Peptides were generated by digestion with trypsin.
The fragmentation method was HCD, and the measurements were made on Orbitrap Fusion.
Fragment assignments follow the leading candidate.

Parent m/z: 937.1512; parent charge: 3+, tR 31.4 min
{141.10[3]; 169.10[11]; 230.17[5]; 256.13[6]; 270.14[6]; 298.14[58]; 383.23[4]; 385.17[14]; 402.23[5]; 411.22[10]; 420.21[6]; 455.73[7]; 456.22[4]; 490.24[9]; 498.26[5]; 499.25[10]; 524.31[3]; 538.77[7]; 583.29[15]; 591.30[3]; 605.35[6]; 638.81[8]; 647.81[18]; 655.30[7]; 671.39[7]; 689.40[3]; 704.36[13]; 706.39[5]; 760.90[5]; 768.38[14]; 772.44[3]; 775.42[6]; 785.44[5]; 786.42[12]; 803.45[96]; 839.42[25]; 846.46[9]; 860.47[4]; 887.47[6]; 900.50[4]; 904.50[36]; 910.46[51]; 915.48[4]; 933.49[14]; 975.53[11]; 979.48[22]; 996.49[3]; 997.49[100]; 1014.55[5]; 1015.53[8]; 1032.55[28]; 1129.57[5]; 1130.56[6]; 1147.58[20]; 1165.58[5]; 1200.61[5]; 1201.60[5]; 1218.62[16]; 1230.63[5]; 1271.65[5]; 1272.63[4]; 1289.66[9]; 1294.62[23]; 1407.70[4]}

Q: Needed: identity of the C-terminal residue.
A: N, asparagine.

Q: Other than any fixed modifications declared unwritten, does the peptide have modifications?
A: Yes. Modification list: a TMT 6/10/11-plex tag on the N-terminus, oxidation on M1 and a TMT 6/10/11-plex tag on K21.

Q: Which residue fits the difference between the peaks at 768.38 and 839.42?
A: The match is alanine (A): gap 71.04, residue mass 71.04.

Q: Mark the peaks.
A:
141.10	int. PA-CO
169.10	int. PA
230.17	tag ion
256.13	int. ASP
270.14	int. ATP
298.14	int. PAE
385.17	int. SPAE
402.23	y5(2+)
411.22	int. PAEI
524.31	int. PAEIL
591.30	b3-CH4SO
605.35	y3
655.30	b3
671.39	int. PTK[TMT6plex]D
706.39	y4
768.38	b4
775.42	b5-CH4SO
785.44	y5-H2O
786.42	y5-NH3
803.45	y5
839.42	b5
846.46	b6-CH4SO
887.47	y6-NH3
904.50	y6
910.46	b6
933.49	b7-CH4SO
975.53	y7
979.48	b7-H2O
997.49	b7
1014.55	y8-H2O
1015.53	y8-NH3
1032.55	y8
1129.57	y9-H2O
1130.56	y9-NH3
1147.58	y9
1165.58	b9
1200.61	y10-H2O
1201.60	y10-H2O iso1
1218.62	y10
1230.63	b10-CH4SO
1271.65	y11-H2O
1272.63	y11-NH3
1289.66	y11
1294.62	b10
1407.70	b11

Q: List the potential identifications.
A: [TMT6plex]-M[Oxidation]YDLAASPAEILAADGATPTK[TMT6plex]DN, probability 0.99

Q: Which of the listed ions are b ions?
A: b3, b4, b5, b6, b7, b9, b10 and b11.